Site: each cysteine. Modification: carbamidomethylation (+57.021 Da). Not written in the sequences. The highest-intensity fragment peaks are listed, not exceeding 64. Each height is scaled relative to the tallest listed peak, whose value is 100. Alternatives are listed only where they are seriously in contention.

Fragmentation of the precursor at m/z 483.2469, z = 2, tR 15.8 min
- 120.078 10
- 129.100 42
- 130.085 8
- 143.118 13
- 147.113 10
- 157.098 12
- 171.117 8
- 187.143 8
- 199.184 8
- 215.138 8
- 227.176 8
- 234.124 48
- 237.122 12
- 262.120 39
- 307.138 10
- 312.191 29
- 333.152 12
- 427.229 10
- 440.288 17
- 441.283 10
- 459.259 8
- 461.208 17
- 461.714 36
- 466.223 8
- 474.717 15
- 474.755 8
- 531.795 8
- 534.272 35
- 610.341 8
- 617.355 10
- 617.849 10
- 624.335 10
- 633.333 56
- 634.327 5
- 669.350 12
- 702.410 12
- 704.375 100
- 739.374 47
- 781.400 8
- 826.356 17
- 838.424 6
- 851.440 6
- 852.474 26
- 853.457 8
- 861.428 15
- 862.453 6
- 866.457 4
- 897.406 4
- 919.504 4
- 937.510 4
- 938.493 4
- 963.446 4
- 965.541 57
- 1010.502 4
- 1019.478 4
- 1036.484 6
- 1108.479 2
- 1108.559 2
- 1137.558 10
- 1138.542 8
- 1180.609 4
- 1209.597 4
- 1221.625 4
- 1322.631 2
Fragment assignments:
- y1+, 147.113
- y2+, 307.138
- y4+, 534.272
- y5+, 633.333
- y6+, 704.375
- y7+, 851.440
- b2+, 262.120
- b3+, 333.152
- y1-H2O+, 129.100
- y1-NH3+, 130.085
- a2+, 234.124
- Imm-F, 120.078
Call: NFAVNICK (99%)
Modifications: only the fixed ones | Formula: C42H68N12O12S | Calculated monoisotopic mass: 964.4800 Da | Precursor error: -0.8 ppm | Backbone bonds with an ion: 6 of 7 | Measured neutral mass: 964.479 Da

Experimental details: Experimental condition: organism: Schwanniomyces etchellsii; strain: CECT 11406; material: yeast cells. Digestion of the proteins employed trypsin. MS/MS acquired on TripleTOF 6600+.